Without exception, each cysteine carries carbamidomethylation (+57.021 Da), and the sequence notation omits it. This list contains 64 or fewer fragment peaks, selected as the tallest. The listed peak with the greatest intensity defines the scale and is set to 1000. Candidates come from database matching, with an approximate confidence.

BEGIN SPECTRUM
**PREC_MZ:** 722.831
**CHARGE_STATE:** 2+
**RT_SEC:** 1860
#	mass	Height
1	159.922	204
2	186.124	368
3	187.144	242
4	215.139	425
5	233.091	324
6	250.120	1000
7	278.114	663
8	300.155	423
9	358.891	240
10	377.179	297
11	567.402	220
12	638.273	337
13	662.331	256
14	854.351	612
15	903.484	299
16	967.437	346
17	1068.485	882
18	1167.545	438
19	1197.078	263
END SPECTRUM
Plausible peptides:
* NYVTITDSMMNR: 90%
Modifications: none
Formula: C59H97N17O21S2
Calculated mass: 1443.6486 Da
Share of listed intensity explained: 67%
Bonds covered: 5 of 11
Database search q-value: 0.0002
Residues whose order the peaks leave open: N1-Y2, T6-D7, S8-R12
Fragment matches: 187.144 (int. TI-CO), 215.139 (int. TI), 250.120 (a2), 278.114 (b2), 377.179 (b3), 638.273 (y5), 854.351 (y7), 967.437 (y8), 1068.485 (y9), 1167.545 (y10)

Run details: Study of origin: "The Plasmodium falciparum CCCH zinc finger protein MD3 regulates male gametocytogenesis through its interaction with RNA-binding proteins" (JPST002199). Recorded for this sample: organism: Plasmodium falciparum. Digest: trypsin. Frag. method: HCD.